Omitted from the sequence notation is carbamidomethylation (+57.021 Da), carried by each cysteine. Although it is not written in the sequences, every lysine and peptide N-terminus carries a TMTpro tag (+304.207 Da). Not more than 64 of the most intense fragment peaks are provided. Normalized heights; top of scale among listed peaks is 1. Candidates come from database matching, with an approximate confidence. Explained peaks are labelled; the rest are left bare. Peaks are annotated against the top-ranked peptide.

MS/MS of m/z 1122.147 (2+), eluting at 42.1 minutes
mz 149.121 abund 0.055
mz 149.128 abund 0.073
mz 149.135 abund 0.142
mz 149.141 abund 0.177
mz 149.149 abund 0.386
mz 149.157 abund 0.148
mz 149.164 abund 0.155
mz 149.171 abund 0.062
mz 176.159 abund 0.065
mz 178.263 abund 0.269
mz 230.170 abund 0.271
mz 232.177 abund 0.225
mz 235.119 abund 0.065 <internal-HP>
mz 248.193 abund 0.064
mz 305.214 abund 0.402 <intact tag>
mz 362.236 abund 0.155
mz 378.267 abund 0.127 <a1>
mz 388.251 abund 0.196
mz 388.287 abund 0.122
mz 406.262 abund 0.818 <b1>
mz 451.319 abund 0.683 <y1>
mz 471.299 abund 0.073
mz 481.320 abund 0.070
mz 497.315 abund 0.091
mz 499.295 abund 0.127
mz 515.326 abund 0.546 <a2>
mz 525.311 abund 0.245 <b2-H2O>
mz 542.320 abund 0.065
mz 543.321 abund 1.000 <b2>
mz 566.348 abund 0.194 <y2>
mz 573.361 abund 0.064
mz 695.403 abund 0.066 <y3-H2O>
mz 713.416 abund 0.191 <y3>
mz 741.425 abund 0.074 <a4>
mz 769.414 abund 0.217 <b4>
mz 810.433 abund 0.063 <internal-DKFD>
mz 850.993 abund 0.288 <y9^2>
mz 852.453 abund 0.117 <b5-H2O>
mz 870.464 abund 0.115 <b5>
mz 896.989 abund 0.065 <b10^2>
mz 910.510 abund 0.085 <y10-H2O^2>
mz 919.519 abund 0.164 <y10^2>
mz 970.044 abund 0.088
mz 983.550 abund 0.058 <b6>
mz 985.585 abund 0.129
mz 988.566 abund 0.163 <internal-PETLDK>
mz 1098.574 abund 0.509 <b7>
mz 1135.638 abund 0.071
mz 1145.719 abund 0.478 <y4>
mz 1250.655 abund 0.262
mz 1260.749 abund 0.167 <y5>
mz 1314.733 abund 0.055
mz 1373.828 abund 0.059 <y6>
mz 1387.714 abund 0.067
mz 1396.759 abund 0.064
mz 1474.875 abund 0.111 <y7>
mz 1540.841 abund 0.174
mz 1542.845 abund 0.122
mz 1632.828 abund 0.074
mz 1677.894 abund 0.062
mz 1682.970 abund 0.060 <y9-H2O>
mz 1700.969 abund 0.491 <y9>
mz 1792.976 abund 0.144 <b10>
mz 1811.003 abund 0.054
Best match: THPETLDKFDK
Assignment confidence: 99%
Alternative assignments: none close
Elemental formula: C83[13C]21H166N18[15N]6O29; Calculated monoisotopic mass: 2242.2779 Da; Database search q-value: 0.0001; Protein: Myoglobin (Mb, P04247); Residues: 36-46; Observed mass: 2242.279 Da; Order not shown by the fragments: P3-E4

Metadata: Sampled organism(s): Mus musculus. Cleaved with trypsin. Fragmentation by HCD; spectra measured on Orbitrap Fusion Lumos.